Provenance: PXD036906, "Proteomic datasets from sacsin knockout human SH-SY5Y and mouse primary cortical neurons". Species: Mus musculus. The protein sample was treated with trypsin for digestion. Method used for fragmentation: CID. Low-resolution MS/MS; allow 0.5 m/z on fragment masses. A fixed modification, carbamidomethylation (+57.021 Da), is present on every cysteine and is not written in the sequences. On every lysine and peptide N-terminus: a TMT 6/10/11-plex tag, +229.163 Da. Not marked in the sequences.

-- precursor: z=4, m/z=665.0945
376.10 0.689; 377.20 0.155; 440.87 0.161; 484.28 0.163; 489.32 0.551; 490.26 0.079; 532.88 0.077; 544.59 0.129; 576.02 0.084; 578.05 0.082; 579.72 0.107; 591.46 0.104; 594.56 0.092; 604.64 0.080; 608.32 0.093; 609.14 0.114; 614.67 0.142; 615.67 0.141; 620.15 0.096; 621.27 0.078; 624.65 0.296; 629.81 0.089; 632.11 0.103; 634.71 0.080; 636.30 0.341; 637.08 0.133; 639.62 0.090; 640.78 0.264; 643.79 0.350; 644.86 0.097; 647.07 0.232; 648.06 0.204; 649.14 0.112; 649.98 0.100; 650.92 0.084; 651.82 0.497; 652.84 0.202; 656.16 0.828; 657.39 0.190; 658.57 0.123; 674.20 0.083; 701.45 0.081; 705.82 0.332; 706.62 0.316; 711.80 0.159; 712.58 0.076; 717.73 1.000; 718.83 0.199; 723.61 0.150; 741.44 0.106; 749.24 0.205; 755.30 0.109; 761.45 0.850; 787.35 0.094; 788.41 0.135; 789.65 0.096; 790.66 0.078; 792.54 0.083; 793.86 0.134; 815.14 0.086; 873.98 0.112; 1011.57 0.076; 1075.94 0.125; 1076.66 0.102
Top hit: DLYQMSDSQLYEAFTFLK [0.90]
Modifications: only the fixed ones | Molecular formula: C117[13C]8H187N23[15N]2O36S | Intensity explained: 21% | Bond coverage: 7 of 17 | Protein: Dihydropyrimidinase-related protein 1 (Crmp1, P97427) | Taxon: Mus musculus | Precursor neutral mass: 2656.349 Da
Fragment matches: y1 376.10; y1 isotope 377.20; y2 489.32; y2 isotope 490.26; y3 636.30; b10++ 705.82; b4 749.24; b11++ 787.35; y11++ 788.41; b15++ 1011.57